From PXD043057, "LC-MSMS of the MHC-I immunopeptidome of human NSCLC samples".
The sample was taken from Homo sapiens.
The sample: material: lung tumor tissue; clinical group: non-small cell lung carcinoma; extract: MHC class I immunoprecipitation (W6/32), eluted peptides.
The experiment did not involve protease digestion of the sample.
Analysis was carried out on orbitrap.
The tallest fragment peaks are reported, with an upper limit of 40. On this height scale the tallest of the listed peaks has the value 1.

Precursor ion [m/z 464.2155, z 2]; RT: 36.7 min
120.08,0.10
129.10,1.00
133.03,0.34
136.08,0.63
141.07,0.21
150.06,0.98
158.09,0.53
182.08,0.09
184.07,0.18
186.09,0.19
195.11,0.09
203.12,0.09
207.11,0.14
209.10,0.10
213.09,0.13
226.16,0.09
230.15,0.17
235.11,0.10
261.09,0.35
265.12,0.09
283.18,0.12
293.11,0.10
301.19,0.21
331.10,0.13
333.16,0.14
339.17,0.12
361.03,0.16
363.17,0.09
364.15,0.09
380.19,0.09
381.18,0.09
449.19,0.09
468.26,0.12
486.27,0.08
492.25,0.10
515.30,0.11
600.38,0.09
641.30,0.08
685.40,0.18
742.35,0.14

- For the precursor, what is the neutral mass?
  926.416 Da, found by subtracting 1.00728 from the m/z and multiplying the difference by 2.

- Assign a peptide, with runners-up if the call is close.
  NATKAYEM
Match probability: 0.98

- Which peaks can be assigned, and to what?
  m/z 136.08: imm. Y
m/z 150.06: y1+
m/z 158.09: a2+
m/z 186.09: b2+
m/z 207.11: int(AY-CO)
m/z 230.15: int(TK)
m/z 235.11: int(AY)
m/z 261.09: y2-H2O+
m/z 265.12: int(YE-CO)
m/z 283.18: int(ATK-H2O)
m/z 293.11: int(YE)
m/z 301.19: int(ATK)
m/z 363.17: y6-NH3++
m/z 364.15: int(AYE)
m/z 381.18: b7-NH3++
m/z 468.26: b5-H2O+
m/z 486.27: b5+
m/z 492.25: int(KAYE)
m/z 641.30: y5+
m/z 742.35: y6+